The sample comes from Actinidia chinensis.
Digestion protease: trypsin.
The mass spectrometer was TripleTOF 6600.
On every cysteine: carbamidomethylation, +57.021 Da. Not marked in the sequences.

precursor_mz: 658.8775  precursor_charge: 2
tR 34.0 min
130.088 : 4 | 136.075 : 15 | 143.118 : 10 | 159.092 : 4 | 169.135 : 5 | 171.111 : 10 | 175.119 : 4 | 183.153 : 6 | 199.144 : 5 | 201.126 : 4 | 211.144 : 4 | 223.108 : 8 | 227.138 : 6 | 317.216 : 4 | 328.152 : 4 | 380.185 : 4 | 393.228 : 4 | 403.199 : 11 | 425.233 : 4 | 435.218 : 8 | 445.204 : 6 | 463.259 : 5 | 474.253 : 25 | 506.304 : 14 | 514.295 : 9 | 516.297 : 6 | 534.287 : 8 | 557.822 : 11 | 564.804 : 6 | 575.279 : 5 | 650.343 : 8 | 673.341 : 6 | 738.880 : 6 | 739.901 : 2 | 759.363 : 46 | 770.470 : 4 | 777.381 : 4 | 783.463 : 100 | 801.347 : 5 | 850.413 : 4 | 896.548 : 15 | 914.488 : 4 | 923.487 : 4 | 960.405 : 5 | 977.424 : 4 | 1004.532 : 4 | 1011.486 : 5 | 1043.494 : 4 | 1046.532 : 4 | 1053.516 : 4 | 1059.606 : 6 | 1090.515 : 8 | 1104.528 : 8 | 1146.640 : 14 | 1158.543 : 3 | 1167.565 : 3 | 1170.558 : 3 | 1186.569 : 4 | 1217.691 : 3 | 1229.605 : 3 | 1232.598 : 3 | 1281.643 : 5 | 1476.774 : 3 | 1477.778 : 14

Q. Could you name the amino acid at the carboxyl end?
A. Lysine, written K.

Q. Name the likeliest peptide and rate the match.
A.
1. VASYLPLVPTEK (almost certain)

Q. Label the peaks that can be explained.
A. 783.46: y7+, 474.25: y4+, 896.55: y8+, 136.08: Imm-Y, 1146.64: y10+, 403.20: b4-H2O+, 143.12: a2+, 171.11: b2+, 534.29: b5+, 1059.61: y9+, 130.09: y1-NH3+, 211.14: internal LP, 328.15: internal PTE, 1217.69: y11+

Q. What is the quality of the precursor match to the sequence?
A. Using the theoretical m/z of 658.8767, one obtains an error of +1.3 ppm.

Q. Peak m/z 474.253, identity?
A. Assignment for m/z 474.253: y4+, i.e. the last 4 residues (PTEK), charge 1+.

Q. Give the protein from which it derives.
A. Stress-related protein (CEY00_Acc21409, A0A2R6Q6X0), residues 216 to 227 (shared; other genes: 1).

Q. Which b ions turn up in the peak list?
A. b2 and b5.